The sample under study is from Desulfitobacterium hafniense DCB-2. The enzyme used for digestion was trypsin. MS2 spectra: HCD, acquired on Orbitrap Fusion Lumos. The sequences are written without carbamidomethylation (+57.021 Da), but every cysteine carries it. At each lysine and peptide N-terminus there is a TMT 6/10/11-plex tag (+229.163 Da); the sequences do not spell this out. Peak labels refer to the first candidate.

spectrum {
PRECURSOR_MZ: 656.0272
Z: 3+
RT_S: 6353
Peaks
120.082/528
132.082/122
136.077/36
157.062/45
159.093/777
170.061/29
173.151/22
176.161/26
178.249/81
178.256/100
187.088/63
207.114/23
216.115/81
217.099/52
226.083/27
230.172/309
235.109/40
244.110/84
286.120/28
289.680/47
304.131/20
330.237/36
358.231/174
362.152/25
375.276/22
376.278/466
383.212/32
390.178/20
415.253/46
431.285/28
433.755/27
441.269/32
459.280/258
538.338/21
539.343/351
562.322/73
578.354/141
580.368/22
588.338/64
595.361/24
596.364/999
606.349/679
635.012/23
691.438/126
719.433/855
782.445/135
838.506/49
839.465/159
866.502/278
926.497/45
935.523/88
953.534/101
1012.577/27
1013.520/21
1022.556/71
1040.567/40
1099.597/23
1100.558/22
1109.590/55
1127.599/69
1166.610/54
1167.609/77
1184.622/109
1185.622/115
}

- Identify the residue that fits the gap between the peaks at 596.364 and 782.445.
  Gap: 186.081 | Match: tryptophan (W) | Residue mass: 186.079

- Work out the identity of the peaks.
  y1 +K	376.278
y2 +Y	539.343
y3 +G	596.364
y4 +W	782.445
y5 +G	839.465
y6 +S	926.497
y8 +SS	1100.558
b1 +Q	358.231
b2 +T	459.280
b3 +F	606.349
b4 +I	719.433
b5 +F	866.502
b6 +S	953.534
b7 +S	1040.567
b8 +S	1127.599
b9 +G	1184.622
y4-NH3(2+)	383.212
b2-H2O	441.269
b3-H2O	588.338
b6-H2O	935.523
b7-H2O	1022.556
b8-H2O	1109.590
b9-H2O	1166.610
a1	330.237
a2	431.285
a3	578.354
a4	691.438
a5	838.506
a7	1012.577
a8	1099.597
int. FS-CO	207.114
int. GW-CO	216.115
int. FS-H2O	217.099
int. FS	235.109
int. GW	244.110
immonium F	120.082
immonium Y	136.077
immonium W	159.093
cleaved tag	230.172
b9-H2O M+1	1167.609
b9 M+1	1185.622

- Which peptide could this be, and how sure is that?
    QTFIFSSSGWGYK (near certain)

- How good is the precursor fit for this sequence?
  Theoretical m/z = 656.0207, thus error = +9.9 ppm.

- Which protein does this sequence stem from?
  phospholipase D (Dhaf_2987, B8FYT7), residues 295 to 307.